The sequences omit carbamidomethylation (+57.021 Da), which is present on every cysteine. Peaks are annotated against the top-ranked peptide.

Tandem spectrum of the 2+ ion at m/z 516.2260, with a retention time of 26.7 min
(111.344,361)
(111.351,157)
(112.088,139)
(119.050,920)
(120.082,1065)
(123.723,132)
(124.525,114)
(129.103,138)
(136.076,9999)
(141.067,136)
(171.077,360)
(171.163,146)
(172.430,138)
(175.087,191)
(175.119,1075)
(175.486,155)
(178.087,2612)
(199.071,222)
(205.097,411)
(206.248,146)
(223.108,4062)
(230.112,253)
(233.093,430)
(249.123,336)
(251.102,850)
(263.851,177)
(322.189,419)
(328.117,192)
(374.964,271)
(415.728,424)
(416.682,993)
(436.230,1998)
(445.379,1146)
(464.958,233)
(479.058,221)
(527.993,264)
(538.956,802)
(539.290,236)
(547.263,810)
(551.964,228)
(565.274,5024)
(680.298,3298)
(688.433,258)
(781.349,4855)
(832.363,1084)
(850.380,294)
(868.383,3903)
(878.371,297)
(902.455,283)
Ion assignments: 175.119 = y1; 322.189 = y2; 436.230 = y3; 565.274 = y4; 680.298 = y5; 781.349 = y6; 868.383 = y7; 251.102 = b2; 547.263 = y4-18; 850.380 = y7-18; 233.093 = b2-18; 223.108 = a2; 112.088 = R-17 immonium; 120.082 = F immonium; 136.076 = Y immonium
Best candidate: YSTDENFR, 0.99
Formula: C44H62N12O17
Monoisotopic mass: 1030.4356 Da
Mass error: +1.8 ppm
Intensity explained: 73%
Cleavages seen: 7 of 7
Organism: Homo sapiens
Residues whose order the peaks leave open: none

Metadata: Sample: Homo sapiens. Fragmentation was done with HCD.